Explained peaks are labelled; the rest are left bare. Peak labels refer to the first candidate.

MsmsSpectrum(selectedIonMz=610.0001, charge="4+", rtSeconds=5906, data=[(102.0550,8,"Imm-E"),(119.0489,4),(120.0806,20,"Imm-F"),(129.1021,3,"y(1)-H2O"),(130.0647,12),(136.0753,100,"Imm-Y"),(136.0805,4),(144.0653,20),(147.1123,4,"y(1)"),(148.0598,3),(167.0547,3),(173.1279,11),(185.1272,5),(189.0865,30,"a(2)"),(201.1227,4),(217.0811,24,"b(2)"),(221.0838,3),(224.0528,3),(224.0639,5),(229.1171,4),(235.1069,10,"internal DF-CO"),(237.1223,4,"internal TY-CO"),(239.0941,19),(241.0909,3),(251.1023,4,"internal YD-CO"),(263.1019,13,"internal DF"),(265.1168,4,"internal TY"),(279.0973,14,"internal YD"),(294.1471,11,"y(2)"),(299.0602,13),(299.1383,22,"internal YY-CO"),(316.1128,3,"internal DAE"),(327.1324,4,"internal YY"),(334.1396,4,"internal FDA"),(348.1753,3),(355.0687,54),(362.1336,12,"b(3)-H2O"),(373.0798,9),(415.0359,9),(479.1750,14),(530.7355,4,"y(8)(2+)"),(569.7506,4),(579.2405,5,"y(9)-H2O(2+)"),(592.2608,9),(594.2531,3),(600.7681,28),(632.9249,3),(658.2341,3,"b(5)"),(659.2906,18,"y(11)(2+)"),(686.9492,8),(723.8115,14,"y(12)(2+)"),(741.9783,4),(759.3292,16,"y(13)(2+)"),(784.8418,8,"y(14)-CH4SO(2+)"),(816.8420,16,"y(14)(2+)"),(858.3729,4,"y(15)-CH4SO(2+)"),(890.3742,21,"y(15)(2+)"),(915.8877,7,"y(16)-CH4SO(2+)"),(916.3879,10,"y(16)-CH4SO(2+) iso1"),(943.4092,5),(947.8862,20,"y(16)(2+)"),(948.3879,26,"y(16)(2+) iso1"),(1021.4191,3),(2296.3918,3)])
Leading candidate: DTYYDFDAEAADHKQEEDM(+15.99)K
Reliability: 0.99
Competing matches: -
Modified residues: oxidation on M19 | Elemental formula: C103H145N25O42S | Monoisotopic mass: 2435.9700 Da | Share of listed intensity explained: 63% | Cleavages seen: 10 of 19 | Protein match: Transcription elongation factor SPT6 (SUPT6H, Q7KZ85) | Location: 1298-1317 | Measured neutral mass: 2435.971 Da | Order taken from the database: D1-T2, A10-D12, H13-D18

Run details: This one is from Homo sapiens. Sample conditions: material: cells; strain: 143B.TK- and its rho0 derivative (mixed); method: SILAC labelling, Q Exactive; silac mix: rho0 cells versus parental 143B.TK- cells; fraction: pH 3. The proteins underwent trypsin digestion. Precursors were fragmented using HCD.